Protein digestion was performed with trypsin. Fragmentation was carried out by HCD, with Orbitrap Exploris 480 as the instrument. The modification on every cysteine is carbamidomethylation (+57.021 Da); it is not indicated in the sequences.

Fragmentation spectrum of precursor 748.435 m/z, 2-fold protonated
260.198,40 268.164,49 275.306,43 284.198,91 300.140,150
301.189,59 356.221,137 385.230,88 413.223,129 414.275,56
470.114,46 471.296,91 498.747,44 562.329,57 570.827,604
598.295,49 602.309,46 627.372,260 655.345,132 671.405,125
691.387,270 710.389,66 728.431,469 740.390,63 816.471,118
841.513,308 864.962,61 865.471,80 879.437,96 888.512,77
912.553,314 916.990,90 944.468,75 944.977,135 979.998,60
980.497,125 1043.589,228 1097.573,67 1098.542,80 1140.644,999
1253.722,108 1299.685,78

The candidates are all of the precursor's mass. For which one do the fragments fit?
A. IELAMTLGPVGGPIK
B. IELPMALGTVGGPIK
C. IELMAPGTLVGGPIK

Best fit: B

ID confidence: confident
Peak assignments:
| m/z | ion |
|---|---|
| 1140.644 | y12 |
| 570.827 | y12^2+ |
| 728.431 | y8 |
| 912.553 | y10 |
| 841.513 | y9 |
| 627.372 | y13^2+ |
| 1043.589 | y11 |
| 300.140 | PMA internal |
| 356.221 | b3 |
| 655.345 | b6 |
| 413.223 | LPMA internal |
| 671.405 | y7 |
| 1253.722 | y13 |
| 471.296 | y5 |
| 414.275 | y4 |
| 268.164 | GPI internal |
| 260.198 | y2 |